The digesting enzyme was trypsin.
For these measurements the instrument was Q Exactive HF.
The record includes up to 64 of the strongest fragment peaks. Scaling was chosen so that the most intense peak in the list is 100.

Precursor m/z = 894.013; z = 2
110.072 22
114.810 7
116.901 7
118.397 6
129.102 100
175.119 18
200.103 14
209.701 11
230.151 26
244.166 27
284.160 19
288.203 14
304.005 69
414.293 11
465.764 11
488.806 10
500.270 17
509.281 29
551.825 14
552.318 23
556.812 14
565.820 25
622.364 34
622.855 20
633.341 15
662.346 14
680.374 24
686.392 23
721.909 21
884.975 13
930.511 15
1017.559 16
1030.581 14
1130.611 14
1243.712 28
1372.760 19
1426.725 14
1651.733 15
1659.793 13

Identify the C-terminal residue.
That is proline (P).

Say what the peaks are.
244.166 is y2, 1372.760 is y12, 552.318 is b5, 680.374 is b6, 930.511 is b8, 465.764 is b8^2, 1017.559 is b9, 509.281 is b9^2, 1130.611 is b10, 565.820 is b10^2, 1243.712 is b11, 622.364 is b11^2, 686.392 is b12^2, 721.909 is b13^2, 284.160 is b3-H2O, 500.270 is b9-H2O^2, 556.812 is b10-H2O^2, 200.103 is QA internal, 230.151 is TK internal, 110.072 is immonium H

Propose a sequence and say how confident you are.
ISTLHQLHSIIQATKP
Conf.: confident, 99%

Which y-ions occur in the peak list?
y2 and y12.

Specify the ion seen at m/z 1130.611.
That peak, m/z 1130.611, is b10: the first 10 residues (ISTLHQLHSI), charge 1+.

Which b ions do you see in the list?
b5, b6, b8, b9, b10, b11, b12 and b13.